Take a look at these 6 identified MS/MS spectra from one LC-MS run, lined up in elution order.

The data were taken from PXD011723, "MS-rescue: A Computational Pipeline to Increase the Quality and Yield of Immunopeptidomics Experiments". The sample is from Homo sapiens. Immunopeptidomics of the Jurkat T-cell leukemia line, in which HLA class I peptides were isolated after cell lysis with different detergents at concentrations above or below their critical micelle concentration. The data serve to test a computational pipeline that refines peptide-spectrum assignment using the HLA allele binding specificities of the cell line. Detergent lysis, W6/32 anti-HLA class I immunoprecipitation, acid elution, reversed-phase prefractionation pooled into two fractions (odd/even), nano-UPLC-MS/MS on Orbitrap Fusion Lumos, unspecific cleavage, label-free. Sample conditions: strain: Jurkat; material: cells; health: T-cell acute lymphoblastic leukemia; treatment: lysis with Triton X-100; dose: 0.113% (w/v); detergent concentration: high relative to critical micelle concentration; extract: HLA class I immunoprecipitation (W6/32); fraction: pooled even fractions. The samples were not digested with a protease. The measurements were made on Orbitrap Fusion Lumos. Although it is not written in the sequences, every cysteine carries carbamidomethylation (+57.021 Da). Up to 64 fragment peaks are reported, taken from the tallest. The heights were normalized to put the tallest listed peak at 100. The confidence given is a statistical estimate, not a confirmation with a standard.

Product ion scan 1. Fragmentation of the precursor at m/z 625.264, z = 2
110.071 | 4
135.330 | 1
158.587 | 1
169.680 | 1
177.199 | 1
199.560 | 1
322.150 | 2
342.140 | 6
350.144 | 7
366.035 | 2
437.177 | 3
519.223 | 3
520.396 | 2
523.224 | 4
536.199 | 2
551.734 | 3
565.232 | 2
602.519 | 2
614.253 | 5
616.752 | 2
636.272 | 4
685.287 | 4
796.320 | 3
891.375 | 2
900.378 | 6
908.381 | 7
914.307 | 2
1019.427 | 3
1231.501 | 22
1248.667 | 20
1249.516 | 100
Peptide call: [Gln->pyro-Glu]-QTHSQAGSQHGE
Conf.: confident
Calculated mass: 1248.5119 Da
Matched intensity: 74%
Bond coverage: 8 of 11
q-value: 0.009
Source protein: Filaggrin-2 (FLG2, Q5D862)
Observed mass: 1248.513 Da
Labelled peaks:
110.071  Imm-H
322.150  a3
342.140  y3
350.144  b3
437.177  b4
519.223  y10²⁺
523.224  b10²⁺
551.734  b11²⁺
565.232  b5
614.253  y6
616.752  precursor-NH3²⁺
636.272  b6
685.287  y7
796.320  y8-NH3
900.378  y9
908.381  b9
1019.427  y10-H2O
1249.516  precursor

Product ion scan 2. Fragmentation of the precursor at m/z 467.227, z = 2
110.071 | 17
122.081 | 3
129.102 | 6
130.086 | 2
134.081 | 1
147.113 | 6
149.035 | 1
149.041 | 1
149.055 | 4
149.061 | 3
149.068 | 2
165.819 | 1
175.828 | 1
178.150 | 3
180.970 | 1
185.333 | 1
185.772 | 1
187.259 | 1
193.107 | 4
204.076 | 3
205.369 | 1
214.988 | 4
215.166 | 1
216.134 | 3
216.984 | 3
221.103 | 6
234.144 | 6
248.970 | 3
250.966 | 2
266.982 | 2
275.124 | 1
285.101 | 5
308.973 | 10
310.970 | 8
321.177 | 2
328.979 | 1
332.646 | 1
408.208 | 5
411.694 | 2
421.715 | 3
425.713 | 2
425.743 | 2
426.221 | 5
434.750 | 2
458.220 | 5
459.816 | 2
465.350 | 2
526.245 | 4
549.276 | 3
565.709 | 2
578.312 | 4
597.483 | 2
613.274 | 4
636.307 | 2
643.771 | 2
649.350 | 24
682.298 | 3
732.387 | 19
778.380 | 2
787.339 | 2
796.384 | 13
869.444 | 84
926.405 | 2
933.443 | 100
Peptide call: HM[Oxidation]AGLSSSK
Conf.: confident
Calculated mass: 932.4386 Da
Matched intensity: 57%
Bond coverage: 7 of 8
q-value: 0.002
Source protein: Polymerase delta-interacting protein 3 (POLDIP3, Q9BY77)
Observed mass: 932.439 Da
Labelled peaks:
110.071  Imm-H
129.102  y1-H2O
130.086  y1-NH3
147.113  y1
216.134  y2-H2O
221.103  b2-CH4SO
234.144  y2
285.101  b2
321.177  y3
408.208  y4
458.220  precursor-H2O²⁺
526.245  b5
549.276  b6-CH4SO
578.312  y6
613.274  b6
636.307  b7-CH4SO
649.350  y7
682.298  b7-H2O
732.387  y8-CH4SO
778.380  y8-H2O
787.339  b8
796.384  y8
933.443  precursor

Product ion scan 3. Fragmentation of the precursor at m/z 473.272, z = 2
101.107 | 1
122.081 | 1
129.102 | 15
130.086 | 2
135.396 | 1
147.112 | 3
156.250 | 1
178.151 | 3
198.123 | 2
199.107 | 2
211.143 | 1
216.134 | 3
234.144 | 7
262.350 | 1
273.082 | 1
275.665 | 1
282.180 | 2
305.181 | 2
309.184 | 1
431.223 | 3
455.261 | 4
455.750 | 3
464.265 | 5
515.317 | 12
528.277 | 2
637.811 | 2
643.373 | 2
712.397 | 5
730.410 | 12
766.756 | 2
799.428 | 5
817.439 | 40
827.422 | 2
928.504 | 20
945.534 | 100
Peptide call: KSSQPLASK
Conf.: confident
Calculated mass: 944.5291 Da
Matched intensity: 83%
Bond coverage: 8 of 8
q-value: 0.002
Source protein: High mobility group protein HMG-I/HMG-Y (HMGA1, P17096)
Observed mass: 944.529 Da
Labelled peaks:
101.107  a1
129.102  y1-H2O
130.086  y1-NH3
147.112  y1
198.123  b2-H2O
199.107  b2-NH3
216.134  b2
234.144  y2
282.180  int PLA
305.181  y3
431.223  b4
464.265  precursor-H2O²⁺
515.317  y5
528.277  b5
643.373  y6
712.397  b7
730.410  y7
799.428  b8
817.439  y8
945.534  precursor

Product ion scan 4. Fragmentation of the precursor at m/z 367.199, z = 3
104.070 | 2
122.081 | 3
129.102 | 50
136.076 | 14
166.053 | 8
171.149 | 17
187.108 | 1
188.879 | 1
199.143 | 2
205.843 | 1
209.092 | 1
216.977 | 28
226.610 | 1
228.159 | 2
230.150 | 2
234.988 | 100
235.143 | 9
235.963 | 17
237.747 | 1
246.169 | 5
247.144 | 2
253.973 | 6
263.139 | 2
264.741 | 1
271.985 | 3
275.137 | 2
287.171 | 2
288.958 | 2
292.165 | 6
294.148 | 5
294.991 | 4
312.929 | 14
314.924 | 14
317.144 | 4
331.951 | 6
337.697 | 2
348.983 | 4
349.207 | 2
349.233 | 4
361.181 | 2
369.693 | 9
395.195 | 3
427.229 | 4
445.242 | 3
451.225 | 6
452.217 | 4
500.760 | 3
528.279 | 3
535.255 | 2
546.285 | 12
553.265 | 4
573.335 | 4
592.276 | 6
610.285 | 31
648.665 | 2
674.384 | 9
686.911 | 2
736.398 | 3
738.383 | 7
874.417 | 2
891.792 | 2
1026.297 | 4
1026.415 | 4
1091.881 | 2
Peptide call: VVYKGTGTKM[Oxidation]
Conf.: confident
Calculated mass: 1098.5743 Da
Matched intensity: 32%
Bond coverage: 9 of 9
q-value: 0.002
Source protein: Serine/threonine-protein kinase SBK1 (SBK1, Q52WX2)
Observed mass: 1098.575 Da
Labelled peaks:
136.076  Imm-Y
166.053  y1
171.149  a2
199.143  b2
226.610  y4²⁺
230.150  y2-CH4SO
287.171  int KGT
294.148  y2
317.144  int GTGT
337.697  y7-CH4SO²⁺
361.181  y7-NH3²⁺
369.693  y7²⁺
395.195  y3
451.225  y8²⁺
452.217  y4
500.760  y9²⁺
535.255  y5-H2O
546.285  y6-CH4SO
553.265  y5
592.276  y6-H2O
610.285  y6
674.384  y7-CH4SO
738.383  y7

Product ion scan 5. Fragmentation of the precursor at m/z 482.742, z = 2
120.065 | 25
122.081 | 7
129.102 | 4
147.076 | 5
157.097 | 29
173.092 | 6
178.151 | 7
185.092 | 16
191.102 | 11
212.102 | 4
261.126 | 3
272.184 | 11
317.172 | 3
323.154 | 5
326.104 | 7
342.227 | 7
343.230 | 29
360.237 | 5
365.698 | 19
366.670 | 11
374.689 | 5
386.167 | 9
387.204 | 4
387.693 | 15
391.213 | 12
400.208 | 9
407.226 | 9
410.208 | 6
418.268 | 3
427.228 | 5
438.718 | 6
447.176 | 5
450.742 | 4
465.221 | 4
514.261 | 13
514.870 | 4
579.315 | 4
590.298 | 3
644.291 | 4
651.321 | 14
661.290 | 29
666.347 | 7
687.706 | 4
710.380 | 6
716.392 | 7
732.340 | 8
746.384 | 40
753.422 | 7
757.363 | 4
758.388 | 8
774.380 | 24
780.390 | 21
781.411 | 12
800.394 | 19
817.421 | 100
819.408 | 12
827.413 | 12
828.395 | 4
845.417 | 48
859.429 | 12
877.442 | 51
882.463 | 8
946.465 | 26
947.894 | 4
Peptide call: SPNSKM[Oxidation]LAT
Conf.: confident
Calculated mass: 963.4695 Da
Matched intensity: 61%
Bond coverage: 8 of 8
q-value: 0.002
Source protein: U4/U6 small nuclear ribonucleoprotein Prp4 (PRPF4, O43172)
Observed mass: 963.469 Da
Labelled peaks:
120.065  y1
157.097  a2
173.092  y2-H2O
185.092  b2
191.102  y2
212.102  int PN
261.126  int M[Oxidation]L
386.167  b4
387.693  b7²⁺
427.228  int PNSK
450.742  precursor-CH4SO²⁺
514.261  b5
579.315  y5
661.290  b6
666.347  y6
710.380  b7-CH4SO
716.392  y7-CH4SO
746.384  a7
774.380  b7
780.390  y7
817.421  a8
827.413  b8-H2O
828.395  b8-NH3
845.417  b8
859.429  y8-H2O
877.442  y8

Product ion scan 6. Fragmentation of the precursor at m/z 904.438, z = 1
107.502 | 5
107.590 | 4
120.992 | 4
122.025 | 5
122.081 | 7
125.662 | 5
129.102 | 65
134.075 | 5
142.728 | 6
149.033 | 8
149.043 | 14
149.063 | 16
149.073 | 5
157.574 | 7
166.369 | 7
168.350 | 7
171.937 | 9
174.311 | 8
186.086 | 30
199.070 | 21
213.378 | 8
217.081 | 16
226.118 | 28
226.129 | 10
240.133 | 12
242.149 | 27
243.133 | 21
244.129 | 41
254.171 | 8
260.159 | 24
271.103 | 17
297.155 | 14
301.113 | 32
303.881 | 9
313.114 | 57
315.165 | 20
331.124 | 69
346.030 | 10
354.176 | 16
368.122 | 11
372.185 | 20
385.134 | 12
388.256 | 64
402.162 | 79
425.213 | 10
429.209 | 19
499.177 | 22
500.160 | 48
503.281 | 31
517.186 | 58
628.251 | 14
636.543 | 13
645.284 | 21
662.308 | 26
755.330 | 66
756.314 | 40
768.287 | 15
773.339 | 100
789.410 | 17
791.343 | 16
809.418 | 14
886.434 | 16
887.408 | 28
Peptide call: DTNADKQL
Conf.: confident
Calculated mass: 903.4298 Da
Matched intensity: 63%
Bond coverage: 7 of 7
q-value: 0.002
Source protein: Protein S100-A9 (S100A9, P06702)
Observed mass: 903.431 Da
Labelled peaks:
186.086  int NA
217.081  b2
242.149  y2-H2O
244.129  int DK
260.159  y2
301.113  int NAD
315.165  int ADK
331.124  b3
372.185  int DKQ
385.134  b4-NH3
388.256  y3
402.162  b4
429.209  int NADK
499.177  b5-H2O
500.160  b5-NH3
503.281  y4
517.186  b5
628.251  b6-NH3
645.284  b6
755.330  b7-H2O
756.314  b7-NH3
773.339  b7
789.410  y7
886.434  precursor-H2O
887.408  precursor-NH3